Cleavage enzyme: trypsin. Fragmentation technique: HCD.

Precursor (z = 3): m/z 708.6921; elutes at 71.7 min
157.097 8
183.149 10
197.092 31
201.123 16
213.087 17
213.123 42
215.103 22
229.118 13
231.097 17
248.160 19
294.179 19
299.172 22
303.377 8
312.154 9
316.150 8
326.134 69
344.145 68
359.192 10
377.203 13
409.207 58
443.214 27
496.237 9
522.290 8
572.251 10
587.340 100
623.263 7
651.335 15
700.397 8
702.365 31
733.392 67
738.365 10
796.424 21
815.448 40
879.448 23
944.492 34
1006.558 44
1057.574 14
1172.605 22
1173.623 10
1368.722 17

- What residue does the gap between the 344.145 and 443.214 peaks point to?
  With a residue mass of 99.068, valine (V) matches the gap of 99.069.

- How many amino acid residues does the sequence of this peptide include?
  Residues: 19.

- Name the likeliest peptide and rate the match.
  [Acetyl]-ATEVESPPVDIEIDPIETK (99%)

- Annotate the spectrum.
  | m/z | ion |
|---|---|
| 197.092 | b2-H2O |
| 201.123 | int EV-CO |
| 213.087 | int DP |
| 215.103 | b2 |
| 229.118 | int EV |
| 231.097 | int TE |
| 248.160 | y2 |
| 294.179 | int PPV |
| 312.154 | int PVD |
| 316.150 | a3 |
| 326.134 | b3-H2O |
| 344.145 | b3 |
| 359.192 | y3-H2O |
| 377.203 | y3 |
| 409.207 | int PPVD |
| 443.214 | b4 |
| 522.290 | int PPVDI |
| 572.251 | b5 |
| 587.340 | y5 |
| 651.335 | int PPVDIE |
| 702.365 | y6 |
| 733.392 | y13++ |
| 815.448 | y7 |
| 944.492 | y8 |
| 1057.574 | y9 |
| 1172.605 | y10 |
| 1368.722 | y12 |

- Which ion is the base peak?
  The ion observed at m/z 587.340 is y5. It represents the last 5 residues (PIETK), charge 1+.

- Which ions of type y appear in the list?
  y2, y3, y5, y6, y7, y8, y9, y10, y12 and y13.

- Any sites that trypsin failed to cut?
  No missed cleavages.

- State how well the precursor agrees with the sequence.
  The calculated m/z comes out at 708.6913, for an error of +1.1 ppm.